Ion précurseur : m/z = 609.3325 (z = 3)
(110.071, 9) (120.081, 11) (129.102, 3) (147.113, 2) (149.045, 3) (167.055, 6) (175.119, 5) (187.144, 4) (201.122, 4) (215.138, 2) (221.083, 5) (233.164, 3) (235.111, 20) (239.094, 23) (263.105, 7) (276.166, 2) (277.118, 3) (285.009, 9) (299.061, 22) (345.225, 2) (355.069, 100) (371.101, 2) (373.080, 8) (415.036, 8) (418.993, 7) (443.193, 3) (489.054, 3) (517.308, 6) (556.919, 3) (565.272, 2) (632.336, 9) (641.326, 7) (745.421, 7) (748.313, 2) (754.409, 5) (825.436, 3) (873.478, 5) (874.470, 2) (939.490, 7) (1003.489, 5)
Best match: KPDTQALAQQLDQLTR - 0.90
Modified residues: none
Molecular formula: C77H132N24O27
Bond coverage: 8 of 15
Order taken from the database: K1-A6, A8-Q9, Q13-L14
Assignments: y1 = 175.119 | y2 = 276.166 | y4 = 517.308 | y5 = 632.336 | y6 = 745.421 | y7 = 873.478 | b6 = 641.326 | b7 = 754.409

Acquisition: The protein sample was treated with trypsin for digestion. Measured on Q Exactive (HCD).